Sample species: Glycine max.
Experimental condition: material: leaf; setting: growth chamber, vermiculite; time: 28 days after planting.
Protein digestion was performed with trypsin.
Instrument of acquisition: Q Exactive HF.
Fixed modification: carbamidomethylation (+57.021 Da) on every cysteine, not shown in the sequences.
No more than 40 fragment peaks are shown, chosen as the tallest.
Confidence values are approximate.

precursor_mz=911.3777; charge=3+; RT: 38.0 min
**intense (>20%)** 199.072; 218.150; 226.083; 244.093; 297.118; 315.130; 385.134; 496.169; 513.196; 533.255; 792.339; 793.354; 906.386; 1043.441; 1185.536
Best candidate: QDASEAGTAGGDGQGSSAAAHNSGDGEEAK 0.90
Modifications: none
Chemical formula: C104H162N36O51
Calculated monoisotopic mass: 2731.1190 Da
Matched intensity: 76%
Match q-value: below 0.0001
Order not shown by the fragments: Q1-D2, S4-A20, S23-D25, G26-E28, A29-K30
Fragment matches: 218.150 = y2, 226.083 = b2-H2O, 244.093 = b2, 297.118 = b3-H2O, 315.130 = b3, 385.134 = b4-NH3, 513.196 = b5-H2O, 533.255 = y5, 792.339 = y8, 906.386 = y9, 1043.441 = y10